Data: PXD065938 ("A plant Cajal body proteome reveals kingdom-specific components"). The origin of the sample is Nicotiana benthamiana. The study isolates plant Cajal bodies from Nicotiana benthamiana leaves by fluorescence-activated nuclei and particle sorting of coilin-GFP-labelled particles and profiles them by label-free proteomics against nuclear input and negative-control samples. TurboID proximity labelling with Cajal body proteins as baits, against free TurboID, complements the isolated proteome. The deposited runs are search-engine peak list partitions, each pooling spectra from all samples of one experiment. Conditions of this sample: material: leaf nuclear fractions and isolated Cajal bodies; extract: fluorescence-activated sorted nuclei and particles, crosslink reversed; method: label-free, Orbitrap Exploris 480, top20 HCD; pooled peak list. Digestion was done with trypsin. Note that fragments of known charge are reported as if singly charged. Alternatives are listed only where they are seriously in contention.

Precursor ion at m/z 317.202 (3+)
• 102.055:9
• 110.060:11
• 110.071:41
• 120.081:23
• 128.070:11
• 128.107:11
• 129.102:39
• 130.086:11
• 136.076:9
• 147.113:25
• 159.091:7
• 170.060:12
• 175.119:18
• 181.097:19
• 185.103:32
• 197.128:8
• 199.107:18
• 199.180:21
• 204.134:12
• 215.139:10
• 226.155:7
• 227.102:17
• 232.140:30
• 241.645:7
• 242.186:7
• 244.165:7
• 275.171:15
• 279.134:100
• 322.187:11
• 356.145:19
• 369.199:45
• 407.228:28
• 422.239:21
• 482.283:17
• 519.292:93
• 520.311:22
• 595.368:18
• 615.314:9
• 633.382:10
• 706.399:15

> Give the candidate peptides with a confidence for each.
IIQILGHR (0.95)

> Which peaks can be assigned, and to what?
110.071 imm. H; 175.119 y_1; 185.103 y_3 2+; 199.180 a_2; 241.645 y_4 2+; 369.199 y_3; 482.283 y_4; 595.368 y_5; 706.399 y_6-NH3

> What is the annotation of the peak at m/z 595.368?
The ion at m/z 595.368 is y_5, corresponding to the last 5 residues (ILGHR), charge 1+.

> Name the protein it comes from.
Annexin (LOC107816721, A0A1S4C9N7, Nicotiana tabacum), residues 34 to 41.

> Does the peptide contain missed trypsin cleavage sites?
The peptide contains none.

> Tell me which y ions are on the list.
y1, y3, y4 and y5.